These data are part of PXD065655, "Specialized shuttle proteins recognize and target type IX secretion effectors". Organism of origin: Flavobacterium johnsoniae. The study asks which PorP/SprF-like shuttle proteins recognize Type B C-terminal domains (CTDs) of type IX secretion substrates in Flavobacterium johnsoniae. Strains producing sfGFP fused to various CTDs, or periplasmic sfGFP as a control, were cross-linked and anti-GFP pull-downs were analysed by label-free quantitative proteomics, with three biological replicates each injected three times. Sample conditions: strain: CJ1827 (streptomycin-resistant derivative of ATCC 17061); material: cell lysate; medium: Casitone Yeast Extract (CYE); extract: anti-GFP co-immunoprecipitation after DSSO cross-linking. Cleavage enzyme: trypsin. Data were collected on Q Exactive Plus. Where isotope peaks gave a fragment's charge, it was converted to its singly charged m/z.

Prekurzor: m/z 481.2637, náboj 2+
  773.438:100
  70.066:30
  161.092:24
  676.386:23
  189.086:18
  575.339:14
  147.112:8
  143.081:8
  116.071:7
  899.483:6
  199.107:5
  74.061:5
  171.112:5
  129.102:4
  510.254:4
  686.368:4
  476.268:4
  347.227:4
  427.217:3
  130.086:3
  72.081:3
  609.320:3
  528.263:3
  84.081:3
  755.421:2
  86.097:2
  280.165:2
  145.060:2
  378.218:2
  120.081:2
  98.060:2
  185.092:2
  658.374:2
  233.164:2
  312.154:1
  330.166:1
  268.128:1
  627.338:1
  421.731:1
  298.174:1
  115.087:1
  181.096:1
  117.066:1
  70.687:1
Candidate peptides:
1) TSPTVETVK (confidence 0.99)
Modified residues: none
Formula: C41H72N10O16
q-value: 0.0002
Protein: Ankyrin (Fjoh_4067, A5FCJ6)
Taxon: Flavobacterium johnsoniae
Neutral mass: 960.513 Da
Peak labels:
70.066	immonium P
72.081	immonium V
74.061	a1
84.081	immonium K-NH3
129.102	y1-H2O
130.086	y1-NH3
147.112	y1
161.092	a2
171.112	PT-CO internal
181.096	PT-H2O internal
185.092	SP internal
189.086	b2
199.107	PT internal
268.128	b3-H2O
280.165	PTV-H2O internal
298.174	PTV internal
312.154	TVE-H2O internal
330.166	TVE internal
347.227	y3
378.218	y7-H2O++
421.731	y8-H2O++
427.217	PTVE internal
476.268	y4
528.263	PTVET internal
575.339	y5
658.374	y6-H2O
676.386	y6
755.421	y7-H2O
773.438	y7